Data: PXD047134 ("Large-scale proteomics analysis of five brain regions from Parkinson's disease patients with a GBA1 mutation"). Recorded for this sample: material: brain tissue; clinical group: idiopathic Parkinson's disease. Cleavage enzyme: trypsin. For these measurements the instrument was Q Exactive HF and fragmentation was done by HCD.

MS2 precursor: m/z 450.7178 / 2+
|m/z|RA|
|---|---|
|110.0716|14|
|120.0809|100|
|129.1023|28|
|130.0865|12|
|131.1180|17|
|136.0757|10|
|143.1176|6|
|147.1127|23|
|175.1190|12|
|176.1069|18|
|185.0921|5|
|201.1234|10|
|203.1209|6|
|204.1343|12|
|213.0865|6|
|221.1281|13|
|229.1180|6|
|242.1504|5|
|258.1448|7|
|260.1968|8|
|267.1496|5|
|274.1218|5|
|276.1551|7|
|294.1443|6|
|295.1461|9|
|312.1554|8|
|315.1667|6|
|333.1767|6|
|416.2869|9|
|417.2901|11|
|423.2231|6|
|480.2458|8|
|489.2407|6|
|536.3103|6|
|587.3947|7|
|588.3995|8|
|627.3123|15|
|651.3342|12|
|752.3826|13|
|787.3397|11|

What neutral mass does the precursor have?
899.421 Da, calculated as (m/z − 1.00728) × 2.

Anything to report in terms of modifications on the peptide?
Yes, this peptide carries carbamidomethylation on C2.

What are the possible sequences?
LC[Carbamidomethyl]FFEGK
Probability correct: 99%
Alternatives: nothing close

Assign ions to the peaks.
y1 147.1127
y2 204.1343
y3 333.1767
y4 480.2458
y5 627.3123
y6 787.3397
b2 274.1218
y1-H2O 129.1023
y1-NH3 130.0865
y3-H2O 315.1667
int(FF-CO) 267.1496
int(FF) 295.1461
imm F 120.0809
Another precursor seems to contribute: FTDLFEK (2+), giving y2 276.1551, y3 423.2231, y4 536.3103, y5 651.3342, y6 752.3826